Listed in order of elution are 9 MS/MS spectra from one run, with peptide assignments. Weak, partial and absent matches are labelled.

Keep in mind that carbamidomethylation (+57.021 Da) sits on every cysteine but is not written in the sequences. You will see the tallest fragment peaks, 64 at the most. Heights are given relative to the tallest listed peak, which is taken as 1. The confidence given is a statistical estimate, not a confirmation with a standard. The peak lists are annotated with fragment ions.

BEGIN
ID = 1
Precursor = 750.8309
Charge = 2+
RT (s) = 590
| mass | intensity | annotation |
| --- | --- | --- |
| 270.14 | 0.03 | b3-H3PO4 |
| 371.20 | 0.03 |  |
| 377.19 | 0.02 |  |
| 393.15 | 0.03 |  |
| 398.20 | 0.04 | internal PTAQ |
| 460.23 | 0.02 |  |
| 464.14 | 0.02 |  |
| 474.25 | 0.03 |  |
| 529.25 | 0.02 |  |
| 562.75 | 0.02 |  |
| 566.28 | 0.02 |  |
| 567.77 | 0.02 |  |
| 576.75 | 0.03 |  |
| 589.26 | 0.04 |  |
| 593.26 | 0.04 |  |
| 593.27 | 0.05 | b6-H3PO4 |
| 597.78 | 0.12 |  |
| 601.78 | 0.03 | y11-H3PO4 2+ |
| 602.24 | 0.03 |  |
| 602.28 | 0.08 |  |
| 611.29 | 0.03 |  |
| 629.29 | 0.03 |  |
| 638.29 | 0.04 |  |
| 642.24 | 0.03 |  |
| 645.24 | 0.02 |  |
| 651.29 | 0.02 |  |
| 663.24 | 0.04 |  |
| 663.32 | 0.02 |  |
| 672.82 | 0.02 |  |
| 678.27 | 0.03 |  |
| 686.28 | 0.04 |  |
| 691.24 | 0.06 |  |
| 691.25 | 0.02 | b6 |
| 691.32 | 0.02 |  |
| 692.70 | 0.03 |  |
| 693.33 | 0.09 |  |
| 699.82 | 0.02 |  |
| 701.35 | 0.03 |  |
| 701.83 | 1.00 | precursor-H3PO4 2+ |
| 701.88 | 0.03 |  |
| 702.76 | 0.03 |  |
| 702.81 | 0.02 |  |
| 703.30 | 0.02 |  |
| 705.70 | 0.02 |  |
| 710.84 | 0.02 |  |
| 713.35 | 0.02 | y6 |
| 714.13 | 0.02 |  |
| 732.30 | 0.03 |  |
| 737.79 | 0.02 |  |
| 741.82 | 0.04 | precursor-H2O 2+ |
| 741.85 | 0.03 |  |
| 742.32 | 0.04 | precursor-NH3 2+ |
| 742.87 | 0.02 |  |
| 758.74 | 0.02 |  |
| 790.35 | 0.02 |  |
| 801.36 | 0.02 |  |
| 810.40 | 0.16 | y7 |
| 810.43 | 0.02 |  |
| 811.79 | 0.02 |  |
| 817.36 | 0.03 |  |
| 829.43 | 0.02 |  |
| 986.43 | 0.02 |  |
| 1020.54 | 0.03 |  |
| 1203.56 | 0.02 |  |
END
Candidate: SLS(ph)EGHPTAQHEK [tentative]; alternatively S(ph)LSEGHPTAQHEK [doubtful]
The fragments leave the site open.
Protein: Very long-chain specific acyl-CoA dehydrogenase, mitochondrial (ACADVL, P49748)

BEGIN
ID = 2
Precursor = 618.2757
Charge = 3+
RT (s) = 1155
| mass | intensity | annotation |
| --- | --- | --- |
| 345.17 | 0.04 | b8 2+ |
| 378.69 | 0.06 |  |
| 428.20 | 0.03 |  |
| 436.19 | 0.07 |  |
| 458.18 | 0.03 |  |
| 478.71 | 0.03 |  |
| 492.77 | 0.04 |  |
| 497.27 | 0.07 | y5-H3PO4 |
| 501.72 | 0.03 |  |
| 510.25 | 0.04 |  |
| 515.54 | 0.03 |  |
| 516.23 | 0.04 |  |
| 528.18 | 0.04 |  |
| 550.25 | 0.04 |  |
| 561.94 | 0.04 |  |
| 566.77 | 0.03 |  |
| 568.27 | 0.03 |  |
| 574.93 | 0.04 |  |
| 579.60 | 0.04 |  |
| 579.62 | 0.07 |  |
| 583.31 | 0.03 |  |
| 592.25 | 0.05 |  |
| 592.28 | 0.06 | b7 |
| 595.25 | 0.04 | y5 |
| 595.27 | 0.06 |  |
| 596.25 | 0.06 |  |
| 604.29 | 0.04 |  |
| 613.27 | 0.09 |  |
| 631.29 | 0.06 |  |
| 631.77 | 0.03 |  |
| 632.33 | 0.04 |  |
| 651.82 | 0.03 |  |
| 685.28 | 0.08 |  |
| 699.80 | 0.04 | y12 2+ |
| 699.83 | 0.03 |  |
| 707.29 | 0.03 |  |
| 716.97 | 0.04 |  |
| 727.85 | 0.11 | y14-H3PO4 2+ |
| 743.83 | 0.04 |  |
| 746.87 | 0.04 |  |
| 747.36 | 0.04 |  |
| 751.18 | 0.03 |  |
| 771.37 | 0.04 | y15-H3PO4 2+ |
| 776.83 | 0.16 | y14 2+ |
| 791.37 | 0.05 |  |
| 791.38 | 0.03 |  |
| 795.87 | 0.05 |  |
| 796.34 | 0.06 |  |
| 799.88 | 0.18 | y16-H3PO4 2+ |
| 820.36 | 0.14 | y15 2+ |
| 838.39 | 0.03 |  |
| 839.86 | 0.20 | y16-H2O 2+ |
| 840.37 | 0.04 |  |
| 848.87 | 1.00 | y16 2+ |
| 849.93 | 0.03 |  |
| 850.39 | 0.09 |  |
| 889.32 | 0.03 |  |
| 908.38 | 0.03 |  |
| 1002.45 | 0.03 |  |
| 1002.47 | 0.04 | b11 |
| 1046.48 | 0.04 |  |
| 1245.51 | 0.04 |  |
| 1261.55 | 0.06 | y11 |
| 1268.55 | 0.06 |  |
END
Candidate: GVGSGPHPPDTQQPS(ph)PSK [leaning]; alternatively GVGSGPHPPDTQQPSPS(ph)K [doubtful]
The fragments leave the site open.
Protein: Tensin-3 (TNS3, Q68CZ2)

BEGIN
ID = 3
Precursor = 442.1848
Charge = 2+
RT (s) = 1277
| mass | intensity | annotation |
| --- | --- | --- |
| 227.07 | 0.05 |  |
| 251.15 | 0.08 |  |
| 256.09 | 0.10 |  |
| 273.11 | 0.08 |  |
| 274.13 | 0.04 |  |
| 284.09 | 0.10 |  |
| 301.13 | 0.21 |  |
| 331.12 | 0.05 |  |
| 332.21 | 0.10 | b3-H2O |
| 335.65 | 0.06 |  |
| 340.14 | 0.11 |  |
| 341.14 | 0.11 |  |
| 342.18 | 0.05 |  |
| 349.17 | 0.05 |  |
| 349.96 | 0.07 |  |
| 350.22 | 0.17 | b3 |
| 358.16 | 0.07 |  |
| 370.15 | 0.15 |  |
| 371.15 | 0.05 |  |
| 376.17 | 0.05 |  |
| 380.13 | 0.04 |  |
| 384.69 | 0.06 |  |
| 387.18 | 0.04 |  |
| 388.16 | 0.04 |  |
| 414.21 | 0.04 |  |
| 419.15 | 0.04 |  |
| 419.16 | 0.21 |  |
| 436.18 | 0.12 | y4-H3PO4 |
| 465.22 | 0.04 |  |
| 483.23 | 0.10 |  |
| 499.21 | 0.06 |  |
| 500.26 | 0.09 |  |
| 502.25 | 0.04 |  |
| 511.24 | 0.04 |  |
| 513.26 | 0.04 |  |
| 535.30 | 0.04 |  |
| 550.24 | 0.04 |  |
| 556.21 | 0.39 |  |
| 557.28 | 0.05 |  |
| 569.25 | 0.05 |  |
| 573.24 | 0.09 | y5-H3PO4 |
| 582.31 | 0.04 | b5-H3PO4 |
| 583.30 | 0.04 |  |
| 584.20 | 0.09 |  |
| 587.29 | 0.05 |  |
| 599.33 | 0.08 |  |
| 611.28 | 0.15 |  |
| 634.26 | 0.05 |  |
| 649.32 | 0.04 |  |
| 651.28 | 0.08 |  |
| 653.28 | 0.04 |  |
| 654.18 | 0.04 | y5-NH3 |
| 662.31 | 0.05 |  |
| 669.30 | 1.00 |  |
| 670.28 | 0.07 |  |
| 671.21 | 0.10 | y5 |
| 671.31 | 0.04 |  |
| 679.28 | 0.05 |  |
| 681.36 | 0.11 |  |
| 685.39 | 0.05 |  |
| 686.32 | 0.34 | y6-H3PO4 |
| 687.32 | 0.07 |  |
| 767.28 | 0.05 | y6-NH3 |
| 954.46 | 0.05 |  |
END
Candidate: VLHYS(ph)QG [fairly confident]
Protein: Protein mono-ADP-ribosyltransferase PARP4 (PARP4, Q9UKK3)

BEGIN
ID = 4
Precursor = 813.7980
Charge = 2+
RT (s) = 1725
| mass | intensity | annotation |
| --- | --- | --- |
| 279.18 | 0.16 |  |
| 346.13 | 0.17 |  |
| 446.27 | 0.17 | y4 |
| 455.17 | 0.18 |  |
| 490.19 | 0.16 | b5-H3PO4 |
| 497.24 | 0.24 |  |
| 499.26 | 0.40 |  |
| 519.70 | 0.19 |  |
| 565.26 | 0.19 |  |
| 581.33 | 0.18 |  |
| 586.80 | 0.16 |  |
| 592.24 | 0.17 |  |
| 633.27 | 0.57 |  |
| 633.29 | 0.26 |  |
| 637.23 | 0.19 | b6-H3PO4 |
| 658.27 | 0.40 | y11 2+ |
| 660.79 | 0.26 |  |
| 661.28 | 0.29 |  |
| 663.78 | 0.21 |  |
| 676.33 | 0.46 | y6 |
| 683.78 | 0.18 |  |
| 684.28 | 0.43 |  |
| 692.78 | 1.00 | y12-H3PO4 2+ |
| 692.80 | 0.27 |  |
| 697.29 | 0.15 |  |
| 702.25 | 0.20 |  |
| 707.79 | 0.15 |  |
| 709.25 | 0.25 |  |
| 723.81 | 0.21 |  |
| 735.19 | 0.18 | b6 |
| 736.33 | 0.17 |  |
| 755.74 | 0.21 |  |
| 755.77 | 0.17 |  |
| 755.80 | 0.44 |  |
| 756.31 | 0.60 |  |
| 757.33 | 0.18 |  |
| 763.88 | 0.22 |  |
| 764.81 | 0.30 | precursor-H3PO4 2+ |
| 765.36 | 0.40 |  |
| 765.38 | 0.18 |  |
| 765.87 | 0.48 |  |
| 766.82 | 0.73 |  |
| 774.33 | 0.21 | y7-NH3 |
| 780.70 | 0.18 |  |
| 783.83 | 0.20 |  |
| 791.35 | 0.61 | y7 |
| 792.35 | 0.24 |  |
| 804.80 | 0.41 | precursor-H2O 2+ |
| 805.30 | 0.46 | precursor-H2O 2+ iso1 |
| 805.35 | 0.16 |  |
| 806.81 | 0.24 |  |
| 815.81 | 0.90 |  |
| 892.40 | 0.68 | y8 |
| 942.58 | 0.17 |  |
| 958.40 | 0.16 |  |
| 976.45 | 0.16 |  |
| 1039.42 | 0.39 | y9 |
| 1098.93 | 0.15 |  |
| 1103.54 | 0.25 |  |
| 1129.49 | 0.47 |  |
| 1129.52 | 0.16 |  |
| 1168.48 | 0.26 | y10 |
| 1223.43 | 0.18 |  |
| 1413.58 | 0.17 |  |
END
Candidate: GSS(ph)FEM(ox)TDDDSAIR [fairly confident]; alternatively GS(ph)SFEM(ox)TDDDSAIR [doubtful]
The fragments leave the site open.
Protein: ATP-dependent RNA helicase DHX30 (DHX30, Q7L2E3)

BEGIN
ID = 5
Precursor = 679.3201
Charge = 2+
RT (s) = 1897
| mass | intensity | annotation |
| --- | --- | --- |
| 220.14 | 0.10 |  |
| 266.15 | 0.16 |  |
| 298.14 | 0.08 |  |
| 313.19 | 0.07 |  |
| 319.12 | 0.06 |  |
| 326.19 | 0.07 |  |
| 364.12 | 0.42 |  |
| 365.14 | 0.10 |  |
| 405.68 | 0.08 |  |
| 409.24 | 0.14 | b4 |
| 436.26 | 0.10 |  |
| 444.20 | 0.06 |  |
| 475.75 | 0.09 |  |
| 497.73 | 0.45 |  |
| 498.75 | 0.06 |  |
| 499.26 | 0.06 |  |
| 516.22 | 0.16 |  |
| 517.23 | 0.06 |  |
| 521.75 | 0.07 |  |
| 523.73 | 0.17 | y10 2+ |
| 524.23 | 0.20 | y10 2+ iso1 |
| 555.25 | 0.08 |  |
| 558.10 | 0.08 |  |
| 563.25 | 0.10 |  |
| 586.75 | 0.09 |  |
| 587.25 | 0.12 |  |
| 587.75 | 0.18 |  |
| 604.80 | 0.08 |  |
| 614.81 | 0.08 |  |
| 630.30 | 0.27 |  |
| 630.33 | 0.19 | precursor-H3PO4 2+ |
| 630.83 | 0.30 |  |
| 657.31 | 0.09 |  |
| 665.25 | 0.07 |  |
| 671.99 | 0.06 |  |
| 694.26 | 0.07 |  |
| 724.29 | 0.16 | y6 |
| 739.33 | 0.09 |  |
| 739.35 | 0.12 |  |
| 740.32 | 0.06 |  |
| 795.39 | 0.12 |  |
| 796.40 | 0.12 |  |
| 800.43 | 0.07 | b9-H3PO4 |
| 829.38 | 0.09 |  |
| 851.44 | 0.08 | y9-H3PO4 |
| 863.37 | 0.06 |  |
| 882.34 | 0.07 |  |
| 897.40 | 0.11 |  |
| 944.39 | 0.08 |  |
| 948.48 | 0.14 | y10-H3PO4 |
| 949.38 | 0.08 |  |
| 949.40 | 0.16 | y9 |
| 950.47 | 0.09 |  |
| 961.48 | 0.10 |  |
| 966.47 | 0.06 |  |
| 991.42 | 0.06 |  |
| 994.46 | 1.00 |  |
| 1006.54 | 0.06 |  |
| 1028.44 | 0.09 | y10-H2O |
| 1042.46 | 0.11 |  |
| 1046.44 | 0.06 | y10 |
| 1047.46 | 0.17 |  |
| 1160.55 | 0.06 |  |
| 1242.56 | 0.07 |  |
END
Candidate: TPLPPGAPS(ph)PESK [leaning]; alternatively TPLPPGAPSPES(ph)K [doubtful]
The fragments leave the site open.
Protein: Sialic acid-binding Ig-like lectin 10 (SIGLEC10, Q96LC7)

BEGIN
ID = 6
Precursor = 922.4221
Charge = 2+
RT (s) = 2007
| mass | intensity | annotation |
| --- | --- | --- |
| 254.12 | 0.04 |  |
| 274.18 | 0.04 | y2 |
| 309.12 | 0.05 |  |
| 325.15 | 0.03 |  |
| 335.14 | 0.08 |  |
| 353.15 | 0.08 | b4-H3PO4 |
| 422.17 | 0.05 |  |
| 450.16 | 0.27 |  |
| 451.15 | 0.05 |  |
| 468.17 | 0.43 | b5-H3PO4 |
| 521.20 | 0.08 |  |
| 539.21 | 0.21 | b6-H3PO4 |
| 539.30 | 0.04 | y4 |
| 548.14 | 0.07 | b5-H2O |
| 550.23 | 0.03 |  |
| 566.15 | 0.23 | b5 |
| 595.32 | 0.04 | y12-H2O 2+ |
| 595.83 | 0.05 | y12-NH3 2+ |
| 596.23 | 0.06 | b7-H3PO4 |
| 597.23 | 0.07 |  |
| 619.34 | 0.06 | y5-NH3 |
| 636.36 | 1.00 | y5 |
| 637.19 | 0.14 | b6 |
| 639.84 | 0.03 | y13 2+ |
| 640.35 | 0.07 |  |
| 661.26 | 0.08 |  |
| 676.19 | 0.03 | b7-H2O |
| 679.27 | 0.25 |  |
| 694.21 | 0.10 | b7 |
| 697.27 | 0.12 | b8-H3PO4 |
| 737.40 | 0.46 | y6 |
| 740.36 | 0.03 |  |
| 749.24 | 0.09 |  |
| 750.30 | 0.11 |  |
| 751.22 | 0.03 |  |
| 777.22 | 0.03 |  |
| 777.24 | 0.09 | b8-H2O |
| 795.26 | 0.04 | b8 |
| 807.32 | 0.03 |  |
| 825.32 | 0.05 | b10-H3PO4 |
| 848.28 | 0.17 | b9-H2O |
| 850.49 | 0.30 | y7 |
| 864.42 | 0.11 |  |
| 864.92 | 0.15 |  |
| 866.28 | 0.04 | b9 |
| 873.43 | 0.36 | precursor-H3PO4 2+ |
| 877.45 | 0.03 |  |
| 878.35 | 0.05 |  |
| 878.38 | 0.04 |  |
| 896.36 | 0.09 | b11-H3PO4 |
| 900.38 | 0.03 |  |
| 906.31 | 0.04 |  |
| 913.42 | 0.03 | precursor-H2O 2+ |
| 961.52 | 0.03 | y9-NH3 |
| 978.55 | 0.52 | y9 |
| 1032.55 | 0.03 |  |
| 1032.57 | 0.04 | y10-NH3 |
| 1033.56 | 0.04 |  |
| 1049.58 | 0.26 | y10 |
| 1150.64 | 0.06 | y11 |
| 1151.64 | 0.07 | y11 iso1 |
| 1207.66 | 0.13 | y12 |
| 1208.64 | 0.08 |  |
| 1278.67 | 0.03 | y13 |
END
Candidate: (pyro)-QAS(ph)TDAGTAGALTPQHVR [leaning]; alternatively (pyro)-QAST(ph)DAGTAGALTPQHVR [doubtful]
The fragments leave the site open.
Protein: Transcriptional coactivator YAP1 (YAP1, P46937)

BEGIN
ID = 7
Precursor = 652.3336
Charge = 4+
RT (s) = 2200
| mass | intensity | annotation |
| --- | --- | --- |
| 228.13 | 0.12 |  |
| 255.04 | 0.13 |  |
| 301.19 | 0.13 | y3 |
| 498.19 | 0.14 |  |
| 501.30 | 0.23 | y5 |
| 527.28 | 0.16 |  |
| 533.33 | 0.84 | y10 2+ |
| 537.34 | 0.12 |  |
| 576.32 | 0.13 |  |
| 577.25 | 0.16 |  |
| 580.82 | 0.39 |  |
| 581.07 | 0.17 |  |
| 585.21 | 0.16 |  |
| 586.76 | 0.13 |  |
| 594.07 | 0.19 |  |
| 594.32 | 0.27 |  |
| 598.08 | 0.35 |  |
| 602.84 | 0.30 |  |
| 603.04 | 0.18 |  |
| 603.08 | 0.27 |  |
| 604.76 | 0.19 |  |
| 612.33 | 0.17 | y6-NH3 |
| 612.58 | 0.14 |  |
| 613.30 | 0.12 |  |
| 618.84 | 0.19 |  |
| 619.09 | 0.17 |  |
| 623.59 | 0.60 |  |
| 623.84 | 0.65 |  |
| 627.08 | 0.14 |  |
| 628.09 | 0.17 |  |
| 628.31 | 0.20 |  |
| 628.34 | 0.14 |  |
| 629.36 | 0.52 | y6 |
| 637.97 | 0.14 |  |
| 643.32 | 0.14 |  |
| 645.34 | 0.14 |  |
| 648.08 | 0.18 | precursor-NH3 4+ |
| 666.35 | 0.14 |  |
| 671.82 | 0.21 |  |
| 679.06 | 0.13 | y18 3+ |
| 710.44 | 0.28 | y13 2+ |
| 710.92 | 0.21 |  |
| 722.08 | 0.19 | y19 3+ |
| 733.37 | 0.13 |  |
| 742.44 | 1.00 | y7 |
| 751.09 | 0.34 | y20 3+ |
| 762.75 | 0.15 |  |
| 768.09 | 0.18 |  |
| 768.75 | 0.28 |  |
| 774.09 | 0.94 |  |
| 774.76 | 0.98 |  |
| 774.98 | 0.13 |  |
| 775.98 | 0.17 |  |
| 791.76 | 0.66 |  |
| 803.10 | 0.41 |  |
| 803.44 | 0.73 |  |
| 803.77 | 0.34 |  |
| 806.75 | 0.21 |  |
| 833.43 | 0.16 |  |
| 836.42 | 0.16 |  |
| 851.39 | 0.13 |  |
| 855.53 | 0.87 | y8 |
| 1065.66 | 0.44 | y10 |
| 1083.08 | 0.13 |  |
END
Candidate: TS(ph)SSETEEKKPEKPLILQSLGPK [doubtful]; alternatively TSSS(ph)ETEEKKPEKPLILQSLGPK [doubtful]; alternatively TSS(ph)SETEEKKPEKPLILQSLGPK [doubtful]; alternatively TSSSET(ph)EEKKPEKPLILQSLGPK [doubtful]
The fragments leave the site open.

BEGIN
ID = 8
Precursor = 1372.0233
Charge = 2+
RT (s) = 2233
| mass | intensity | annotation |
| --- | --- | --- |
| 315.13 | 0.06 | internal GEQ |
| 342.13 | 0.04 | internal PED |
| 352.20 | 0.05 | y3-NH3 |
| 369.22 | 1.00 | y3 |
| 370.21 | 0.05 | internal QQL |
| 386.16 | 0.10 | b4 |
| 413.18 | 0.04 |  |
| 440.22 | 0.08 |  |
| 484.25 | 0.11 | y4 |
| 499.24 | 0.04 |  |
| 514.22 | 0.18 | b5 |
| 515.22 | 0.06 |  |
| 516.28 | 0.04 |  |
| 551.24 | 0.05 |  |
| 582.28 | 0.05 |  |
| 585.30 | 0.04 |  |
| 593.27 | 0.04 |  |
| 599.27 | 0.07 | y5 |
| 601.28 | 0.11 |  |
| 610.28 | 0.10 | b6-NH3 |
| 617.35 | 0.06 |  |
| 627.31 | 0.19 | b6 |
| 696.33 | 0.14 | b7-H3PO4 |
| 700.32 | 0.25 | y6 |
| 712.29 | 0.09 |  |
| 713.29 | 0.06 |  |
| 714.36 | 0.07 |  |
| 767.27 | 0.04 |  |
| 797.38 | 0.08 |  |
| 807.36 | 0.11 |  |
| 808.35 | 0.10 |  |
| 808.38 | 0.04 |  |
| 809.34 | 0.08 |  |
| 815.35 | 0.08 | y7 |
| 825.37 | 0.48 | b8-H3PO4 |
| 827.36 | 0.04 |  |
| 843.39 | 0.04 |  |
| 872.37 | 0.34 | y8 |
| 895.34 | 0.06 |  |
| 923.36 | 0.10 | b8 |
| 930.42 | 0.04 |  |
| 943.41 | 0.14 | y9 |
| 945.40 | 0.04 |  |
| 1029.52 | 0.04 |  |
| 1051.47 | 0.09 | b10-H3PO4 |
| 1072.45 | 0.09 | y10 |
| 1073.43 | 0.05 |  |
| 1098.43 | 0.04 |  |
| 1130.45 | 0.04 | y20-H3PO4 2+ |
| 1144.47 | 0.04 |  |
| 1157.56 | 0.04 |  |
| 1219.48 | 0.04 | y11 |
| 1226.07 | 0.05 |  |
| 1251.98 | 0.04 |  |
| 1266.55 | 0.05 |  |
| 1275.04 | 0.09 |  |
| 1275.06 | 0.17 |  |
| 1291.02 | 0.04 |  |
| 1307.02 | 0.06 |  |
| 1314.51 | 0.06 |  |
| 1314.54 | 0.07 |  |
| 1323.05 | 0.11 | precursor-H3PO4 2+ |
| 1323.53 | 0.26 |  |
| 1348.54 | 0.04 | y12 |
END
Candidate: AGEQQLS(ph)EPEDMEM(ox)EAGDTDDPPR [confident]
Protein: Ubiquitin carboxyl-terminal hydrolase 7 (USP7, Q93009)

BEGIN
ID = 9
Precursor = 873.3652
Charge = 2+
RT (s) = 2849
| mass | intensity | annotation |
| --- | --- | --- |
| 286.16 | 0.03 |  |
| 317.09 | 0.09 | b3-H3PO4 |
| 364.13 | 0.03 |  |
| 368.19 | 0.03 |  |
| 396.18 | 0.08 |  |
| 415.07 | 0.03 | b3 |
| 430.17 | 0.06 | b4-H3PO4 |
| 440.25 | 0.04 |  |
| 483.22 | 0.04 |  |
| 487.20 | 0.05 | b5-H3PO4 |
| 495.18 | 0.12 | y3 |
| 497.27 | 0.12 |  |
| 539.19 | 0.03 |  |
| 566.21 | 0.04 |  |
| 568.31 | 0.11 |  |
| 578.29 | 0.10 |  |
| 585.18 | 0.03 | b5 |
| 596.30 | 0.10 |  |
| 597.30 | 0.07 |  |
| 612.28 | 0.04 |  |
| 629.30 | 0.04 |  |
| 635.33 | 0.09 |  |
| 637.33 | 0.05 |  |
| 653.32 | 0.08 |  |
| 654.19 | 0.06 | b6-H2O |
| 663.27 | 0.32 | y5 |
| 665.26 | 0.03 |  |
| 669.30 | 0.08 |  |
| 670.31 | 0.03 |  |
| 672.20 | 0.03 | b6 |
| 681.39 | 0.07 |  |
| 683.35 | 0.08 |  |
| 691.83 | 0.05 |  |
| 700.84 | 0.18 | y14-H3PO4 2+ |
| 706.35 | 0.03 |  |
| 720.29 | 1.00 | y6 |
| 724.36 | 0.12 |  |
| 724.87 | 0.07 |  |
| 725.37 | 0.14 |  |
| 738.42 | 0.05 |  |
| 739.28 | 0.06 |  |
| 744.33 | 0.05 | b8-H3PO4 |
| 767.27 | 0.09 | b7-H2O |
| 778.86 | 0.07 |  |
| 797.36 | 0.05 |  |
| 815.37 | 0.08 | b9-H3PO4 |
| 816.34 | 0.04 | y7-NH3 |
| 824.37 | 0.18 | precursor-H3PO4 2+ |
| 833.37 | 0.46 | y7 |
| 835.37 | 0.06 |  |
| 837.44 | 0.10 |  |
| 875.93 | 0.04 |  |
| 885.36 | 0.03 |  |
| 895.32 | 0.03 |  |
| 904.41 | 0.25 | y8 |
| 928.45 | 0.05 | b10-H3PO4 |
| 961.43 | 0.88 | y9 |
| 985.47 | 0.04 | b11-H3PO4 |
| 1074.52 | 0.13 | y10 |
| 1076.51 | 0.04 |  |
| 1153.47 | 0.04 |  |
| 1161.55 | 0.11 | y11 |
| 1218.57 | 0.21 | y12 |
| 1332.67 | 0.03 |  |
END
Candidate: SCS(ph)LGSLGALGPACCR [fairly confident]; alternatively S(ph)CSLGSLGALGPACCR [doubtful]
The fragments leave the site open.
Protein: RISC-loading complex subunit TARBP2 (TARBP2, Q15633)

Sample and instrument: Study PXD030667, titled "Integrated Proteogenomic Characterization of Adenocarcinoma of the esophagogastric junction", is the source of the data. The sample comes from Homo sapiens. Protease for the digest: trypsin. Instrument = autoflex.